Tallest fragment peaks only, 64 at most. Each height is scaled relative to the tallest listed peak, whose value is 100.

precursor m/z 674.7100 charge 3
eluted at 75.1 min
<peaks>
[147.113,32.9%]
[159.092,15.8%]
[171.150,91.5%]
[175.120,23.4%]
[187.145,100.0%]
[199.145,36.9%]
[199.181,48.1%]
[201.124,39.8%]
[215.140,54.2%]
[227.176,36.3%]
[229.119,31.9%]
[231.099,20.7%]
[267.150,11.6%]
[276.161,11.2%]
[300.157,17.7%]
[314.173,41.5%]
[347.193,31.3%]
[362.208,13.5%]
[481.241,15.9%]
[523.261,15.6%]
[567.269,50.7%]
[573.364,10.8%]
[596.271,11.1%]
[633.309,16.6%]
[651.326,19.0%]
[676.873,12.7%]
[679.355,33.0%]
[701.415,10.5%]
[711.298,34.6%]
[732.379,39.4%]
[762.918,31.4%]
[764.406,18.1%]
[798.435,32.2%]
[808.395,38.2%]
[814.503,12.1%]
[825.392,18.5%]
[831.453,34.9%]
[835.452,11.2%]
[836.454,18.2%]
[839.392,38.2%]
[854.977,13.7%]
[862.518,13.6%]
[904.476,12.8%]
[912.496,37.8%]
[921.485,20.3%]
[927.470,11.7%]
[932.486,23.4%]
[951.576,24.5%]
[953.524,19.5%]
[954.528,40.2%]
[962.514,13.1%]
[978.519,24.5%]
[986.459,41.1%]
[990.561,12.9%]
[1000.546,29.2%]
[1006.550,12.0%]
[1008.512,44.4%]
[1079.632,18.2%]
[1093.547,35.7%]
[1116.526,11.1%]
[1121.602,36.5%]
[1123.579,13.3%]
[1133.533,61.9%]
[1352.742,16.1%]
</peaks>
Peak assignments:
147.11: y(1)
347.19: y(3)
573.36: y(5)
701.42: y(6)
814.50: y(7)
951.58: y(8)
1079.63: y(9)
1352.74: y(11)
676.87: y(11)++
762.92: y(13)++
798.44: y(14)++
854.98: y(15)++
912.50: y(16)++
199.15: b(2)
314.17: b(3)
953.52: y(17)-NH3++
171.15: a(2)
300.16: internal DLA
Peptide matches:
1. VVDLATAC(cam)IQHLQLIAEK [0.99]
PTMs: carbamidomethylation on C8; Formula: C89H152N24O27S; Share of listed intensity explained: 28%; Bond coverage: 12 of 17; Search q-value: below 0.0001; Protein's organism: Homo sapiens; Observed mass: 2021.108 Da; Stretches of unproven order: T6-A7, C8-I9, A16-E17
Probable co-eluting peptide: TIFFKDDGNYK (2+), giving b(2) 215.14, b(3) 362.21, y(4) 481.24, y(5) 596.27, y(6) 711.30, y(7) 839.39, y(8) 986.46, y(9) 1133.53

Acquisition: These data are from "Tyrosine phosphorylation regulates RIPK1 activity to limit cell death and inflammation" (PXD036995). The sample is from Homo sapiens. Enzyme: trypsin. Measured on Orbitrap Fusion (HCD).